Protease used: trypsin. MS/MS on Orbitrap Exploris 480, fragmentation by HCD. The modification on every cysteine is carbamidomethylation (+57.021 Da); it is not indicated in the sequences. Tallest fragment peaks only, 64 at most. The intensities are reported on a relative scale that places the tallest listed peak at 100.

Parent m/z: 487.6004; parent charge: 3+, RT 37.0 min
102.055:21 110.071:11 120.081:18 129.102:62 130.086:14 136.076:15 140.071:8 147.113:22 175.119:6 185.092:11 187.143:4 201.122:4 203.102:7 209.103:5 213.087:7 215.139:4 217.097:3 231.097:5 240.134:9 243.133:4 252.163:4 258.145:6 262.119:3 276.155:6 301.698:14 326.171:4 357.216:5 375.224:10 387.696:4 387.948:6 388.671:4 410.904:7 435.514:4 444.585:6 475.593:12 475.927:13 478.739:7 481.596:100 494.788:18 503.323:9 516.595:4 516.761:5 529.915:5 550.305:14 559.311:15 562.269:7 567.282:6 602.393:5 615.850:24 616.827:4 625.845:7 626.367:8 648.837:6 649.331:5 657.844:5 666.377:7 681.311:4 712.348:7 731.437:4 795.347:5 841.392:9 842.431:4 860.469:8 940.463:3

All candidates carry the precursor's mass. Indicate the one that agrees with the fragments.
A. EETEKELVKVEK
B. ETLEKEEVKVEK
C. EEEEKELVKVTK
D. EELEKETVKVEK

B
The matched b and y ions number 9 for A, 15 for B, 3 for C and 9 for D.

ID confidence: 99%
Fragment matches: 102.06 -> a1, 129.10 -> y1-H2O, 130.09 -> y1-NH3, 147.11 -> y1, 187.14 -> internal TL-CO, 203.10 -> a2, 213.09 -> b2-H2O, 215.14 -> internal TL, 231.10 -> b2, 243.13 -> internal LE, 252.16 -> y4++, 258.15 -> y2-H2O, 276.16 -> y2, 301.70 -> y5++, 326.17 -> b3-H2O, 357.22 -> y3-H2O, 375.22 -> y3, 410.90 -> y10+++, 444.59 -> y11+++, 481.60 -> parent-H2O+++, 494.79 -> y8++, 503.32 -> y4, 550.31 -> y9-H2O++, 559.31 -> y9++, 602.39 -> y5, 615.85 -> y10++, 648.84 -> b11-H2O++, 649.33 -> b11-NH3++, 657.84 -> b11++, 666.38 -> y11++, 712.35 -> b6-H2O, 731.44 -> y6, 841.39 -> b7-H2O, 860.47 -> y7, 940.46 -> b8-H2O